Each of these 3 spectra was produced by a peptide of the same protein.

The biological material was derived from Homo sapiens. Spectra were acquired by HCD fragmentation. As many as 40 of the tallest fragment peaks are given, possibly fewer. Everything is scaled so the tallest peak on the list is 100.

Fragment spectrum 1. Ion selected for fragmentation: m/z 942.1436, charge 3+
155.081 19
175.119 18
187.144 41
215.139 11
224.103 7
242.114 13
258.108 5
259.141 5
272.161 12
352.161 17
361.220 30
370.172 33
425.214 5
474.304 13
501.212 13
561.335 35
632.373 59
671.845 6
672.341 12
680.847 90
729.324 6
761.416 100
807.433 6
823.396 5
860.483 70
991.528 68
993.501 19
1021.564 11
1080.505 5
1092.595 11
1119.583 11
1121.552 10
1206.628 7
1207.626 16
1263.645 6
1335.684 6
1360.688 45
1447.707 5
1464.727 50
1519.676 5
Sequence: TIGLGLHSLEADQEPGSQMVEASLSVR
Confidence: confident
Ion assignments:
  155.081 internal PG
  175.119 y1
  187.144 a2
  215.139 b2
  224.103 internal PGS-H2O
  242.114 internal PGS
  258.108 internal QE
  272.161 b3
  361.220 y3
  370.172 internal PGSQ
  474.304 y4
  501.212 internal PGSQM
  561.335 y5
  632.373 y6
  671.845 y13-H2O++
  672.341 y13-NH3++
  680.847 y13++
  761.416 y7
  860.483 y8
  991.528 y9
  1021.564 b10
  1092.595 b11
  1119.583 y10
  1207.626 b12
  1263.645 y12
  1335.684 b13
  1360.688 y13
  1447.707 b14-NH3
  1464.727 b14

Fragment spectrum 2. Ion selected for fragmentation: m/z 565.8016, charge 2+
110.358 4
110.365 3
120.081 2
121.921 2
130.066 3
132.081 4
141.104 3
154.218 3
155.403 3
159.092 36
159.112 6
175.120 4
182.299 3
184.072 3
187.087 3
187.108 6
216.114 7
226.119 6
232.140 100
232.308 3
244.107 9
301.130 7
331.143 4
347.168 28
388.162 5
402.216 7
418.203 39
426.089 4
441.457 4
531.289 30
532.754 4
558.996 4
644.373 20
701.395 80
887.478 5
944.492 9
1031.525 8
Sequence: VSGWGLLAN(+0.98)GR
Confidence: confident
Ion assignments:
  159.092 imm. W
  159.112 a2
  175.120 y1
  187.108 b2
  216.114 internal GW-CO
  226.119 b3-H2O
  232.140 y2
  244.107 internal GW
  301.130 internal GWG
  331.143 internal SGW
  347.168 y3
  388.162 internal SGWG
  418.203 y4
  531.289 y5
  644.373 y6
  701.395 y7
  887.478 y8
  944.492 y9
  1031.525 y10

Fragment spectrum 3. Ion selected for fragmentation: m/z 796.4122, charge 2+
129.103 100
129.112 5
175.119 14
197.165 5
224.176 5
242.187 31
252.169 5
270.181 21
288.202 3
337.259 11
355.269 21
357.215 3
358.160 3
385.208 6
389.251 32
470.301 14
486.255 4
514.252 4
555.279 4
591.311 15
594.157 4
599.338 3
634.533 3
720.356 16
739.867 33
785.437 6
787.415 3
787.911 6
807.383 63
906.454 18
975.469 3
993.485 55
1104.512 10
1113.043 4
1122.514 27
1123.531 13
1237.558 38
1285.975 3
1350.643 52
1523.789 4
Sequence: IKLDESVSESDTIR
Confidence: confident
Ion assignments:
  129.112 imm. R
  175.119 y1
  224.176 b2-H2O
  242.187 b2
  288.202 y2
  337.259 b3-H2O
  355.269 b3
  357.215 internal KLD
  358.160 internal LDE
  389.251 y3
  470.301 b4
  486.255 internal KLDE
  591.311 y5
  599.338 b5
  720.356 y6
  739.867 y13++
  785.437 b7
  787.415 precursor-H2O++
  787.911 precursor-NH3++
  807.383 y7
  906.454 y8
  975.469 y9-H2O
  993.485 y9
  1104.512 y10-H2O
  1122.514 y10
  1237.558 y11
  1350.643 y12

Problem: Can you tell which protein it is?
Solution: Kallikrein-4 (KLK4, Q9Y5K2).

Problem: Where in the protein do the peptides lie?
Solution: TIGLGLHSLEADQEPGSQMVEASLSVR (78-104), IKLDESVSESDTIR (120-133), VSGWGLLANGR (150-160).

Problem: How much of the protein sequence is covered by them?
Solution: 20% of the sequence (52 out of 254 residues).